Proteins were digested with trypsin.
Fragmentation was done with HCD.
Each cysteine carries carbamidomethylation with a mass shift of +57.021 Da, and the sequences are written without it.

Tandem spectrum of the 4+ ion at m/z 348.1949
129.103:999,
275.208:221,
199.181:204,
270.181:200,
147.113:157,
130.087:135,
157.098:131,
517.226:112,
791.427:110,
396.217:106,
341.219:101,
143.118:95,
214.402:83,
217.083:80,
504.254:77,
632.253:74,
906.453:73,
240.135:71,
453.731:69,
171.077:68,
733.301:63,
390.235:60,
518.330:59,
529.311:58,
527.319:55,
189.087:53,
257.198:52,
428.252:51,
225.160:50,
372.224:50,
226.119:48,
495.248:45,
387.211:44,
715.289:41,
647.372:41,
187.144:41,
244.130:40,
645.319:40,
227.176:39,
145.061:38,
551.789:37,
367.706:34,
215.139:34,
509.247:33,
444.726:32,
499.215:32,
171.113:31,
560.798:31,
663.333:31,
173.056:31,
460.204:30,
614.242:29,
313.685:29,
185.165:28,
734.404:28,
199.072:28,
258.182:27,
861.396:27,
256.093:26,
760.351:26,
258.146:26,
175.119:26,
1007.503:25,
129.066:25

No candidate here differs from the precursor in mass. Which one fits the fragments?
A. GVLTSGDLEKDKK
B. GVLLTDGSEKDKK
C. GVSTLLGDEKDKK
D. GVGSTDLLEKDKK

GVLLTDGSEKDKK, choice B.

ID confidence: 0.99
Labelled peaks: 129.103: a2 | 130.087: y1-NH3 | 145.061: int. GS | 147.113: y1 | 157.098: b2 | 173.056: int. DG | 187.144: int. LT-CO | 189.087: int. TD-CO | 199.072: int. TD-H2O | 199.181: int. LL-CO | 215.139: int. LT | 217.083: int. TD | 227.176: int. LL | 240.135: int. EK-H2O | 244.130: int. KD | 257.198: y2-H2O | 258.146: int. EK | 258.182: y2-NH3 | 270.181: b3 | 275.208: y2 | 367.706: y6²⁺ | 372.224: y3-H2O | 387.211: y7-H2O²⁺ | 390.235: y3 | 396.217: y7²⁺ | 444.726: y8-H2O²⁺ | 453.731: y8²⁺ | 460.204: int. SEKD | 495.248: y9-H2O²⁺ | 504.254: y9²⁺ | 518.330: y4 | 551.789: y10-H2O²⁺ | 560.798: y10²⁺ | 647.372: y5 | 734.404: y6 | 791.427: y7 | 906.453: y8 | 1007.503: y9